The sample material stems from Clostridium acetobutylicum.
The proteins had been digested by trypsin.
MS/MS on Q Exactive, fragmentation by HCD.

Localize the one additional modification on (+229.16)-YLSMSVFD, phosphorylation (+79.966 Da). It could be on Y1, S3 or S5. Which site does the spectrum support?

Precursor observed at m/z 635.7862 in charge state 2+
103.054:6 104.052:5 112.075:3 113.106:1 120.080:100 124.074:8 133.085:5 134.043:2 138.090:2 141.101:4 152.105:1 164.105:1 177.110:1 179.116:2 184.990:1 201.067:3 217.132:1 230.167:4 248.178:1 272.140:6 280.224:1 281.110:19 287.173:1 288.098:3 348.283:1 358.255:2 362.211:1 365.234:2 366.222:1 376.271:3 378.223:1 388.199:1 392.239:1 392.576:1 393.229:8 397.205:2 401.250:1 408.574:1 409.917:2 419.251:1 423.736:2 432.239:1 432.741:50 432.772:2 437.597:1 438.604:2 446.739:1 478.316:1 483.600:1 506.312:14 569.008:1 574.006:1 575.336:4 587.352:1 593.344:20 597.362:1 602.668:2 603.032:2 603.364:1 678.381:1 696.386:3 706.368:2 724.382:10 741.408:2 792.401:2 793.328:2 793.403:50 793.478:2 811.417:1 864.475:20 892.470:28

A modification at S5 accounts for b3+ at 593.344 and b4+ at 724.382, whereas one at S3 does not. A modification at S5 accounts for b2+ at 506.312, b3+ at 593.344 and b4+ at 724.382, whereas one at Y1 does not. Modified at S5: (+229.16)-YLSMS(+79.97)VFD.

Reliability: confident
Fragment ions: 134.043 is y1+ +D | 281.110 is y2+ +F | 393.229 is b1+ +(+229.16)-Y | 506.312 is b2+ +L | 593.344 is b3+ +S | 724.382 is b4+ +M | 575.336 is b3-H2O+ | 706.368 is b4-H2O+ | 793.403 is b5-H3PO4+ | 892.470 is b6-H3PO4+ | 365.234 is a1+ | 478.316 is a2+ | 696.386 is a4+ | 104.052 is immonium M | 120.080 is immonium F | 230.167 is whole tag